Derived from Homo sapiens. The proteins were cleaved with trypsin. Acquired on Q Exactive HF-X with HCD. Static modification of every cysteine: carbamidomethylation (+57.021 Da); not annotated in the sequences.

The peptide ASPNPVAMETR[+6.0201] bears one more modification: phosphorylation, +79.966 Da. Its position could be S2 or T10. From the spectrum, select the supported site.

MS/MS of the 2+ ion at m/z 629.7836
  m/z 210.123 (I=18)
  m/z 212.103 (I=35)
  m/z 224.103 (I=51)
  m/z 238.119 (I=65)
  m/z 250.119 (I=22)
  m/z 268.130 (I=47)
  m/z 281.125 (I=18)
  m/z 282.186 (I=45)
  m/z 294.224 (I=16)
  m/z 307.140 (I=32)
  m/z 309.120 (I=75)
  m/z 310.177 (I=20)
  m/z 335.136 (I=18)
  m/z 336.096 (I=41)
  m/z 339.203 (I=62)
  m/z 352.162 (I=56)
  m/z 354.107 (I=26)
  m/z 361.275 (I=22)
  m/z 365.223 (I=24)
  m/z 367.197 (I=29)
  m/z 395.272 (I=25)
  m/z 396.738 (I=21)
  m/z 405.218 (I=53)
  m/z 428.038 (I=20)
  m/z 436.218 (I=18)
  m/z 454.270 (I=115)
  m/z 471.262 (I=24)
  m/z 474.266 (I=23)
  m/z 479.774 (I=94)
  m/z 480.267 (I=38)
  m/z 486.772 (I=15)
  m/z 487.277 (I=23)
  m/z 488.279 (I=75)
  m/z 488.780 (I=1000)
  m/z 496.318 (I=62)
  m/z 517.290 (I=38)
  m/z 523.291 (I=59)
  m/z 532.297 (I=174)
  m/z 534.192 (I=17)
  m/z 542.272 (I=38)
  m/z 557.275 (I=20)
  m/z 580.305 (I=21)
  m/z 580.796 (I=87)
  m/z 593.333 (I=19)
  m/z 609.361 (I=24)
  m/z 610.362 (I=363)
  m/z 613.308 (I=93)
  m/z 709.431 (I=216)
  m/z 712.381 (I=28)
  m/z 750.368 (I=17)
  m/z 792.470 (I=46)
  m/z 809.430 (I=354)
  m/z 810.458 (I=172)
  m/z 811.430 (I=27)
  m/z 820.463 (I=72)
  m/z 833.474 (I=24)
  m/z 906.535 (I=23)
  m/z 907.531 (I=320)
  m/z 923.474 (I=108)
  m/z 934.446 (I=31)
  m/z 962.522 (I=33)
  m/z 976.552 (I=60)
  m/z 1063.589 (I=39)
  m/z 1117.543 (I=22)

The observation of y5 at 613.308, y7 at 809.430 and y8 at 923.474 is consistent with S2 and inconsistent with T10. S2 carries the modification: AS[+79.9663]PNPVAMETR[+6.0201].

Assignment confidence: firm, 99%
Peak identities:
| m/z | ion |
|---|---|
| 809.43 | y7 |
| 923.47 | y8 |
| 613.31 | y5 |
| 580.80 | parent-H3PO4++ |
| 238.12 | b3-H3PO4 |
| 352.16 | b4-H3PO4 |
| 405.22 | y7++ |
| 282.19 | y2 |
| 336.10 | b3 |
| 542.27 | y4 |
| 712.38 | y6 |
| 750.37 | b8-H3PO4 |